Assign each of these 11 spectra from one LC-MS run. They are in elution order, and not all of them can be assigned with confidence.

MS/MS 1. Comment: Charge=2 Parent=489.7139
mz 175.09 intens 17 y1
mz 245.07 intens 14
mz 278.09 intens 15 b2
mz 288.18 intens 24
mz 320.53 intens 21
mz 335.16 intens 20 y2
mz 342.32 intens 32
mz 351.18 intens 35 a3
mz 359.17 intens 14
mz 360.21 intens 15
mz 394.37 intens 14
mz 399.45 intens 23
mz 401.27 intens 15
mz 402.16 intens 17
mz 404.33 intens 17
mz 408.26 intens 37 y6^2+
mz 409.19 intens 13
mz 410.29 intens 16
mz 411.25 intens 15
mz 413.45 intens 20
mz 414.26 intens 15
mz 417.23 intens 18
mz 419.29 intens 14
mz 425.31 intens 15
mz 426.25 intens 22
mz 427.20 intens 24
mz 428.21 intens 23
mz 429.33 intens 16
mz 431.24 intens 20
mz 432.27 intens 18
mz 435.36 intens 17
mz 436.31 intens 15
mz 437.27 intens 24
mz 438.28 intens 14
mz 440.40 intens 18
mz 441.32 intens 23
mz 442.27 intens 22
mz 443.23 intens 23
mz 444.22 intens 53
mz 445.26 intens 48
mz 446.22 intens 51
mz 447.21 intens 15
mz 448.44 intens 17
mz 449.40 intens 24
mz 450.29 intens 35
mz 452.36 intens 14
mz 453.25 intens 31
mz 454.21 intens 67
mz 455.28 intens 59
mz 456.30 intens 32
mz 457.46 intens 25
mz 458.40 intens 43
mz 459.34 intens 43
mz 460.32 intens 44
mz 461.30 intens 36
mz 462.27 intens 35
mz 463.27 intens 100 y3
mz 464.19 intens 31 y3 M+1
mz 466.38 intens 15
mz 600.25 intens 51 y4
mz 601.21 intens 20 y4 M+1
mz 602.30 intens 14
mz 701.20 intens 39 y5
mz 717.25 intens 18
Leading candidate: YNTHQC(cam)R
Certainty: fairly high, 95%

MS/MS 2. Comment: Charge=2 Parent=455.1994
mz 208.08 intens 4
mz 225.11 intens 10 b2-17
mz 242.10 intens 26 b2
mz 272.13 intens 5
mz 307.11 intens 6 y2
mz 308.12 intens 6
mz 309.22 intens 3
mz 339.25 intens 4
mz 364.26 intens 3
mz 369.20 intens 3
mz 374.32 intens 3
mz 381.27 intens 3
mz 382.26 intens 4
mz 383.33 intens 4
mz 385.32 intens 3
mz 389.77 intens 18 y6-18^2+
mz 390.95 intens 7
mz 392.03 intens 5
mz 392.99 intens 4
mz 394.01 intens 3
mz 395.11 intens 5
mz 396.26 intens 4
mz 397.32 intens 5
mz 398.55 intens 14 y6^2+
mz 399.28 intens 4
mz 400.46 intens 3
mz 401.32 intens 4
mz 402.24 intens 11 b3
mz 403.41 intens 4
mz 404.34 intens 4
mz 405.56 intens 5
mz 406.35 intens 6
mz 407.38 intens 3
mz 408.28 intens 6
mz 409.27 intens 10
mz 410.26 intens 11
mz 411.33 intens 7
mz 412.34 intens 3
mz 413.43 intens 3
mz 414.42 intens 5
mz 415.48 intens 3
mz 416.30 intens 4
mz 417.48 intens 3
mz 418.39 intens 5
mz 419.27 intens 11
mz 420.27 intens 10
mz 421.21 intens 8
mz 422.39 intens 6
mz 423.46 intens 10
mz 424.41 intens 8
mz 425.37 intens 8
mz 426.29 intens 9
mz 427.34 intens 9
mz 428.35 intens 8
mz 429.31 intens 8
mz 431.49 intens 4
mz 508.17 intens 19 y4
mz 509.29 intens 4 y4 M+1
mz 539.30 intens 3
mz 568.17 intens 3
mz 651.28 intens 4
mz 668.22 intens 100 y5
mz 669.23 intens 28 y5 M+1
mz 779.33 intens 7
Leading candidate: LQC(cam)SNC(cam)K
Certainty: fairly high, 95%

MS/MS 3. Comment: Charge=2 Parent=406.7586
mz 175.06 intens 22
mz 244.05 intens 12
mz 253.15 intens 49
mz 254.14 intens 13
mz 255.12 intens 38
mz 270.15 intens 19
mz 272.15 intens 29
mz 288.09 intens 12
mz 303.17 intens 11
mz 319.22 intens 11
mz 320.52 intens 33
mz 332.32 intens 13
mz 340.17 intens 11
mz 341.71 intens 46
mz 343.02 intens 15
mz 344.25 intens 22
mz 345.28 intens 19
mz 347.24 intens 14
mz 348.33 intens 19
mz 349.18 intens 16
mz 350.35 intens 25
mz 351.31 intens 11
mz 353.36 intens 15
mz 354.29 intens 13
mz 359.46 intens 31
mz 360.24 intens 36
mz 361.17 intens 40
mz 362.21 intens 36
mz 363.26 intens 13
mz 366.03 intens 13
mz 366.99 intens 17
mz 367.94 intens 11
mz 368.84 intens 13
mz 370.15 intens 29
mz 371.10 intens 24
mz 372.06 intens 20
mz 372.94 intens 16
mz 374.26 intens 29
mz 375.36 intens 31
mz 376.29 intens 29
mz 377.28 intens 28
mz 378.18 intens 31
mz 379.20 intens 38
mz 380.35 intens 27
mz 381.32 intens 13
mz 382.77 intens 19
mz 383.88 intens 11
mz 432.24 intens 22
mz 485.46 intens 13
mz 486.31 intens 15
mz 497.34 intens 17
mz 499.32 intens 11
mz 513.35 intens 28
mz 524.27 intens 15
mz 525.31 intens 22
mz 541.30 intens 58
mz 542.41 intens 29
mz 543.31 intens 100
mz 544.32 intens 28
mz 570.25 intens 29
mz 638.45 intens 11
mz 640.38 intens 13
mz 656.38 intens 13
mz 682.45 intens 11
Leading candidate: none found

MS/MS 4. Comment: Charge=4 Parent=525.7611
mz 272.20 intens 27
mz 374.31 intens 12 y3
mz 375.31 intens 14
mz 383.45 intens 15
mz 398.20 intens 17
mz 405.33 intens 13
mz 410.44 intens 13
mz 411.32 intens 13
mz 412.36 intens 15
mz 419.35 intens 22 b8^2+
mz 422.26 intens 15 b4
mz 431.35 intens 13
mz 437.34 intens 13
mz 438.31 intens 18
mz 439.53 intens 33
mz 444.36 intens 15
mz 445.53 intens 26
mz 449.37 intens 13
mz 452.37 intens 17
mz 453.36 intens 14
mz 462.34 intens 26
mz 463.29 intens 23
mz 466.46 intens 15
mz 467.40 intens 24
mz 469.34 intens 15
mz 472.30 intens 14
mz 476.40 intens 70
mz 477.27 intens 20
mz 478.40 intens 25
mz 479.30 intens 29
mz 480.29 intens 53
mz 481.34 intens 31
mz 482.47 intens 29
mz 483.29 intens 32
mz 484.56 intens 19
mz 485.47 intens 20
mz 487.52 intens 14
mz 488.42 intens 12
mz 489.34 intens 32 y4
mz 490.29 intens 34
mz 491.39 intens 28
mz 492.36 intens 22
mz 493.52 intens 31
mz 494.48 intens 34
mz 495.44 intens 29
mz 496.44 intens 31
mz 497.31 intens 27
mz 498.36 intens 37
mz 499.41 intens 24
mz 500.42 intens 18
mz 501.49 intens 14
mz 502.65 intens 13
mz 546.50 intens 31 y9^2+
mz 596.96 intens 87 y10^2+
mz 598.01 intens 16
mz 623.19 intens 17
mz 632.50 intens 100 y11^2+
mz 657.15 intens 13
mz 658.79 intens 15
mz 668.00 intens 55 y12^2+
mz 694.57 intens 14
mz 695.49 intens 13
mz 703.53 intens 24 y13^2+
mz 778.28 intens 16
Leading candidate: NGHLLC(cam)AAATSTREEDKAR
Certainty: fairly high, 95%

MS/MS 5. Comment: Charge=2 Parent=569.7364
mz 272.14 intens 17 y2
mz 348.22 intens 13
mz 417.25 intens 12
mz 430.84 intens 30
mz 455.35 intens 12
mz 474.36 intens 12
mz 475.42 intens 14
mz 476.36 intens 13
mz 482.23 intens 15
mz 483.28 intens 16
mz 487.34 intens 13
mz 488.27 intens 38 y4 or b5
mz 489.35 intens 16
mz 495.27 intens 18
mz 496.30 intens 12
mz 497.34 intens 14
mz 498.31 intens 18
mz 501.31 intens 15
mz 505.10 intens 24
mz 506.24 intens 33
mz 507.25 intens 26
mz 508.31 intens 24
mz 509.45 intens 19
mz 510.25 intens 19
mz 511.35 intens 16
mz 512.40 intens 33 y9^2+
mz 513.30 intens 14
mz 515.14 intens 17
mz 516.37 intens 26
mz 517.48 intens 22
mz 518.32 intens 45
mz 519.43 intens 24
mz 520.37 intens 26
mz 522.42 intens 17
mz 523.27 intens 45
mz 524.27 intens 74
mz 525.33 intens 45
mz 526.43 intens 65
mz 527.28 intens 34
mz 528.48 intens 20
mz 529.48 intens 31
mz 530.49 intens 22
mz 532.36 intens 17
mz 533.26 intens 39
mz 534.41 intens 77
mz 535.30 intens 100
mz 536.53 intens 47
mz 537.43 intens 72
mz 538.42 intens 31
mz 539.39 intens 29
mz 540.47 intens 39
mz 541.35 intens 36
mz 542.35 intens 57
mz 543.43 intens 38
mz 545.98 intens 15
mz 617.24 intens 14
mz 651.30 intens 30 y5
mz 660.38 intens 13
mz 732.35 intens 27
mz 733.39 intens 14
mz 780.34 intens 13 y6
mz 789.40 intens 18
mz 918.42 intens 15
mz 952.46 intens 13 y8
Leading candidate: DAGDEYSEPR
Certainty: medium, 75%

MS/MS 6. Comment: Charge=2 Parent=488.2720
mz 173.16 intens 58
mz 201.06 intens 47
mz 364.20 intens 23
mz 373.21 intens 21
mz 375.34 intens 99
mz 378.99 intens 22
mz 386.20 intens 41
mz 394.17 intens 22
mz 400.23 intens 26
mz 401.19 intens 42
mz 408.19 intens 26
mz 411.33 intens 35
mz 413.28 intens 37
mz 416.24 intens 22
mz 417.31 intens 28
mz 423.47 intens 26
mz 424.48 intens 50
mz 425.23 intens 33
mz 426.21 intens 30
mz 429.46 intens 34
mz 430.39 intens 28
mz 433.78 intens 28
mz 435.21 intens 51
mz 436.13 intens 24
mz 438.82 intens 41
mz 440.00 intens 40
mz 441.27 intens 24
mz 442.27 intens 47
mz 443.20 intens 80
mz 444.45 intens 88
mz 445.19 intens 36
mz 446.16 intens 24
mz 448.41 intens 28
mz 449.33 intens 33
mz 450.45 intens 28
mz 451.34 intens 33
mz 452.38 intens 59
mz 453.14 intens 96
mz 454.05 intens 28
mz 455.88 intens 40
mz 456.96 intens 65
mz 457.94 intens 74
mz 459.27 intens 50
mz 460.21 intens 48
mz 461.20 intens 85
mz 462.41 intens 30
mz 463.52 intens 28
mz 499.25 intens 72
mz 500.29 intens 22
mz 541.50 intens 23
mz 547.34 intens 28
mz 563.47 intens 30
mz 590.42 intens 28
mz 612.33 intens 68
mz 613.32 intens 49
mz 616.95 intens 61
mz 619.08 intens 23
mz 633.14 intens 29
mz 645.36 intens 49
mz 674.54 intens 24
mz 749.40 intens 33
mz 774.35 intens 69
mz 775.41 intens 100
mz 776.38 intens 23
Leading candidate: no reliable match

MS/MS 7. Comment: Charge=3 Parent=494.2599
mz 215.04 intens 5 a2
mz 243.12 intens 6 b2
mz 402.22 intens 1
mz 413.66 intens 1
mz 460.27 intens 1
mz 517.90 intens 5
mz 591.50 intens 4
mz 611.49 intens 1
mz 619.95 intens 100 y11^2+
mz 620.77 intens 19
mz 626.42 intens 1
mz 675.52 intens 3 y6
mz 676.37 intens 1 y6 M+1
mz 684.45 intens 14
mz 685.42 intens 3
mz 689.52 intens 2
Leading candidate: EIAESYLGEKVSR
Certainty: medium, 65%

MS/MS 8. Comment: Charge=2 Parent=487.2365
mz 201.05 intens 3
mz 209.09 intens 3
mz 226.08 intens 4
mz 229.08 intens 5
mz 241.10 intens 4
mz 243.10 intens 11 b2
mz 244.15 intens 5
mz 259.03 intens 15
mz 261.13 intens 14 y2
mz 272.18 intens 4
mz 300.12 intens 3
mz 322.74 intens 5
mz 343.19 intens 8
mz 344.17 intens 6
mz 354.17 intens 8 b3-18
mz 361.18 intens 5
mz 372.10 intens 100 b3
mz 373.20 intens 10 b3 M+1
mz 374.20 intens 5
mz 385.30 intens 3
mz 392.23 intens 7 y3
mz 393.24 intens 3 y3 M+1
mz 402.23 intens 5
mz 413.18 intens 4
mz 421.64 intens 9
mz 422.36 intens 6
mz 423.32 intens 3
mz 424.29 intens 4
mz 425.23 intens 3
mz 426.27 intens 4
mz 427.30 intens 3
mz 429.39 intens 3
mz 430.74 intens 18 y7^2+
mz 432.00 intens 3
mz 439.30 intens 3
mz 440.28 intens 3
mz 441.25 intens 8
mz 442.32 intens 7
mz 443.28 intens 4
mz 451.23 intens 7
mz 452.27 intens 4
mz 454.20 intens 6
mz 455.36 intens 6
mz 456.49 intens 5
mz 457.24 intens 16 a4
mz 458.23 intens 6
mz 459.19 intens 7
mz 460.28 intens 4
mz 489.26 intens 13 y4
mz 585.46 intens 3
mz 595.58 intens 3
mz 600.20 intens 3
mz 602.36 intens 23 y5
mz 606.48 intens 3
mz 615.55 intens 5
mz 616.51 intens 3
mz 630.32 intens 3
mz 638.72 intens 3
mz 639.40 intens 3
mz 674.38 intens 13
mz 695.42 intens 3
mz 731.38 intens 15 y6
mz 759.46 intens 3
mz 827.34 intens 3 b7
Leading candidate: (ac)-AEEIPMNK
Certainty: high, 99%

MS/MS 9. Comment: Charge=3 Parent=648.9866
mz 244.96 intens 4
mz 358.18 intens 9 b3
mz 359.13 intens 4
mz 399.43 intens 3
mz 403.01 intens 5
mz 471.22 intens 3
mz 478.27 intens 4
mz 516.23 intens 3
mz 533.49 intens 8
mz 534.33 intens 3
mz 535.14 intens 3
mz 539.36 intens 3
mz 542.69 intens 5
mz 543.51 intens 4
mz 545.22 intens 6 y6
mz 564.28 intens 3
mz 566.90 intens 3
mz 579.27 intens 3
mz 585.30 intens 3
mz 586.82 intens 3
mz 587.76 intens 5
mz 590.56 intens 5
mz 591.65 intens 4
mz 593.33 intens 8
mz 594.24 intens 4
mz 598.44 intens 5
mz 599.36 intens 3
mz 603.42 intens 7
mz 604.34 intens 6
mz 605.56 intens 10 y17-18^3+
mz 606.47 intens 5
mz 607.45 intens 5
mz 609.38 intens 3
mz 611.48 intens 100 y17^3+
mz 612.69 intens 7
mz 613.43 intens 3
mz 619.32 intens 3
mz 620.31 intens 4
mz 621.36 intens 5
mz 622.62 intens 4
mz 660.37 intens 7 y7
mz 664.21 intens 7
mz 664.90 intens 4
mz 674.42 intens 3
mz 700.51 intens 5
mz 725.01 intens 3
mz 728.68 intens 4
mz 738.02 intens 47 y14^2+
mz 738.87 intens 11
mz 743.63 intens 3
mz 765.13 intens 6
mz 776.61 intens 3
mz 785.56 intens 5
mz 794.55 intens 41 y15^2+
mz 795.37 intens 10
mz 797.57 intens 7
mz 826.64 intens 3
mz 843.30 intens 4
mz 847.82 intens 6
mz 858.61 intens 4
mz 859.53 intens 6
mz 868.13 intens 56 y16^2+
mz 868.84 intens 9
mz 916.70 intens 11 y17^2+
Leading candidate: LPFLFNEEGTHDGAAAQK
Certainty: medium, 80%
Lower-ranked matches: LPFLFNEESAHDGAAAQK, very low, 5%

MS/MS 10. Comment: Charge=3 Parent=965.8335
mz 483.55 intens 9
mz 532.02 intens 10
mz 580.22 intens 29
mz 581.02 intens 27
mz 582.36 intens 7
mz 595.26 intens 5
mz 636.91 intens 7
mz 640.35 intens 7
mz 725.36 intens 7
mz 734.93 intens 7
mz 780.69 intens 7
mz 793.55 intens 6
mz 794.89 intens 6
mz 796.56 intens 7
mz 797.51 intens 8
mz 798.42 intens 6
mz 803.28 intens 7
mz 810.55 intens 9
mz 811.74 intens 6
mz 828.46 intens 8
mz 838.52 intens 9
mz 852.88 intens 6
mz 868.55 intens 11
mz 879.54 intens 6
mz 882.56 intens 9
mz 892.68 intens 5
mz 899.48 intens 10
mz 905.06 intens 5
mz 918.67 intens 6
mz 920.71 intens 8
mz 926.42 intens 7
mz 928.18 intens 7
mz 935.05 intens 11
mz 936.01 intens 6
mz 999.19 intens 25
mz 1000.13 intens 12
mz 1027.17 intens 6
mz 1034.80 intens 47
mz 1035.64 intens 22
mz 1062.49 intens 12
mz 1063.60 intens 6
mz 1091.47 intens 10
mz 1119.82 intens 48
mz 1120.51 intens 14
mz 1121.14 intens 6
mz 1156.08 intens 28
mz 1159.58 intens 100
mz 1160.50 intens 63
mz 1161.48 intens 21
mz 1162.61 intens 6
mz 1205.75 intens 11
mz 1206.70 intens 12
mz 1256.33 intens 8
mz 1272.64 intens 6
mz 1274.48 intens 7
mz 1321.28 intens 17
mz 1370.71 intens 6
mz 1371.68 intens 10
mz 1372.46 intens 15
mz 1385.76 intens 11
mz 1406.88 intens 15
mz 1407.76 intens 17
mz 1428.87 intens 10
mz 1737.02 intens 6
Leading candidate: unknown

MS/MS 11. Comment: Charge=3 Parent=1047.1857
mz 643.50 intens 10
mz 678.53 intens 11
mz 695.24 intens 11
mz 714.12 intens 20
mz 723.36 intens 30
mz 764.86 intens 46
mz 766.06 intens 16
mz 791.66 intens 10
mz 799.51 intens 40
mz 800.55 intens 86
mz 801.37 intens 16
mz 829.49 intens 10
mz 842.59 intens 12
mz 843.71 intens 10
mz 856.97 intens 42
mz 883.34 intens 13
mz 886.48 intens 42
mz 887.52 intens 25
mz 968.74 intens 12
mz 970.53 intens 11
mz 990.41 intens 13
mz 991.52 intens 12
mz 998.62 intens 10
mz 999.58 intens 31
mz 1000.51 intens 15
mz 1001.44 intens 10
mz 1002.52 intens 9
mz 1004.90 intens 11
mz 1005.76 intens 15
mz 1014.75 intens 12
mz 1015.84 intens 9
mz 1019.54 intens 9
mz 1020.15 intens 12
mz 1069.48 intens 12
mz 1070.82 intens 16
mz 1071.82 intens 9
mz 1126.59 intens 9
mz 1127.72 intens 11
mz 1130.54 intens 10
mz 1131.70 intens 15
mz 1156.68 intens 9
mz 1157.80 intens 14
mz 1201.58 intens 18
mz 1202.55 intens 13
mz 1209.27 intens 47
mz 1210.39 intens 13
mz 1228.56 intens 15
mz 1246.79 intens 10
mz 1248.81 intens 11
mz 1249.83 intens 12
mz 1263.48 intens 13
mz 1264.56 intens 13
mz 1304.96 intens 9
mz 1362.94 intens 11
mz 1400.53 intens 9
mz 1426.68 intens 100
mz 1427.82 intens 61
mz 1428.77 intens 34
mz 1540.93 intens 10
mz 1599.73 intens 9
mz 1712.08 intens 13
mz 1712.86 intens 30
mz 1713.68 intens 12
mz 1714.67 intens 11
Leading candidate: not identified

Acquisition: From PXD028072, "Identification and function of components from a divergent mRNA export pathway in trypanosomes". Organism: Trypanosoma cruzi Dm28c. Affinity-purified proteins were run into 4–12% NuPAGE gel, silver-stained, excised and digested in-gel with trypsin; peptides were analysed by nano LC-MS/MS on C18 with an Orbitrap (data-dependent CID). Protein digestion was performed with trypsin. The mass spectrometer was LTQ Orbitrap XL ETD. Fragment m/z values are accurate only to about 0.5.